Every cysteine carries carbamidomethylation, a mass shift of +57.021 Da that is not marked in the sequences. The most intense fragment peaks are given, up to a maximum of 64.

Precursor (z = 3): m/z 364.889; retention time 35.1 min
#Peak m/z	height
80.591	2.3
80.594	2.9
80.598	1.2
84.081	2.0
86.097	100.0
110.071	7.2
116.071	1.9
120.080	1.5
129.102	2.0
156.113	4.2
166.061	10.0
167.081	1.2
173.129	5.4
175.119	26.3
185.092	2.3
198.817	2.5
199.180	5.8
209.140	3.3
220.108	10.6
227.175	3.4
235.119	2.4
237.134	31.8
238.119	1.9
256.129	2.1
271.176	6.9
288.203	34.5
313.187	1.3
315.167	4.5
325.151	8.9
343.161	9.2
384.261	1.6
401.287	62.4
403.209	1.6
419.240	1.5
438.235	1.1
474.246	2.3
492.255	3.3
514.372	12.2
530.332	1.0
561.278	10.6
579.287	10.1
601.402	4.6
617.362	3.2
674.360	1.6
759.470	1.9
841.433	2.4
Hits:
- VHPSASIILR, 0.99
Modified residues: none; Molecular formula: C49H85N15O13; Monoisotopic mass: 1091.6451 Da; Cleavages seen: 7 of 9; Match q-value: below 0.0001; Measured neutral mass: 1091.645 Da; Order not shown by the fragments: V1-H2, S4-A5
Fragment annotation: 86.10 (L/I immonium), 110.07 (H immonium), 167.08 (PS-18 internal), 175.12 (y1), 185.09 (PS internal), 199.18 (II-28 internal), 209.14 (a2), 227.18 (II internal), 235.12 (HP internal), 237.13 (b2), 238.12 (PSA-18 internal), 256.13 (PSA internal), 271.18 (y2-17), 288.20 (y2), 343.16 (PSAS internal), 384.26 (y3-17), 401.29 (y3), 403.21 (b4-18), 474.25 (b5-18), 492.26 (b5), 514.37 (y4), 561.28 (b6-18), 579.29 (b6), 601.40 (y5), 674.36 (b7-18), 759.47 (y7)

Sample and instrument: The material is from Schistosoma mansoni. Experimental condition: material: esophageal fragment; time: adult, 45 days after mouse infection. Enzymatic digestion was performed using trypsin.